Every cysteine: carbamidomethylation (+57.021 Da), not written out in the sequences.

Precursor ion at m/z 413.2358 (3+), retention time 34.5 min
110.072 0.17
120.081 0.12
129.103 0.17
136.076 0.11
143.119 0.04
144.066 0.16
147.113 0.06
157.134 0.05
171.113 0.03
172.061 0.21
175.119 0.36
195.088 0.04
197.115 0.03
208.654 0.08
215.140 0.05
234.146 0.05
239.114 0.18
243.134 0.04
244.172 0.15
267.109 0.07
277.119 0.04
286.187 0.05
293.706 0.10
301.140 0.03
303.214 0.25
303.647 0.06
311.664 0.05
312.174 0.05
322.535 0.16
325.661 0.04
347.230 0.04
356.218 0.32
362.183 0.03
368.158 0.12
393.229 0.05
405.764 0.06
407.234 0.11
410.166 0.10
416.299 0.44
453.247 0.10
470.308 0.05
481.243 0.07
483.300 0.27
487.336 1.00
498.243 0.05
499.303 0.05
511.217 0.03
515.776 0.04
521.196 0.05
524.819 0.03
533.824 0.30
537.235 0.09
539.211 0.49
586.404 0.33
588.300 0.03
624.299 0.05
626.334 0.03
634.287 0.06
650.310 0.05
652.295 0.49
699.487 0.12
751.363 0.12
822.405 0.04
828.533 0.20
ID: [+42.0106]-ETHEIVALKR
Confidence: 0.99
PTMs: acetylation on the N-terminus | Share of listed intensity explained: 83% | Bond coverage: 9 of 9 | Taxon: Homo sapiens | Observed mass: 1236.686 Da
Peaks accounted for: 110.072 (imm. H) | 143.119 (int(VA-CO)) | 144.066 (a1) | 171.113 (int(VA)) | 172.061 (b1) | 175.119 (y1) | 208.654 (y3++) | 215.140 (int(EI-CO)) | 239.114 (int(TH)) | 243.134 (int(EI)) | 244.172 (y4++) | 267.109 (int(HE)) | 286.187 (y2-NH3) | 293.706 (y5++) | 303.214 (y2) | 322.535 (y8+++) | 356.218 (y9+++) | 368.158 (int(THE)) | 405.764 (y7-H2O++) | 407.234 (prec-H2O+++) | 410.166 (b3) | 416.299 (y3) | 470.308 (y4-NH3) | 481.243 (int(THEI)) | 483.300 (y8++) | 487.336 (y4) | 511.217 (a4) | 521.196 (b4-H2O) | 524.819 (y9-H2O++) | 533.824 (y9++) | 539.211 (b4) | 586.404 (y5) | 624.299 (a5) | 634.287 (b5-H2O) | 652.295 (b5) | 699.487 (y6) | 751.363 (b6) | 822.405 (b7) | 828.533 (y7)

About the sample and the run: The sample was obtained from Homo sapiens. Digestion protease: trypsin. Fragmented using HCD.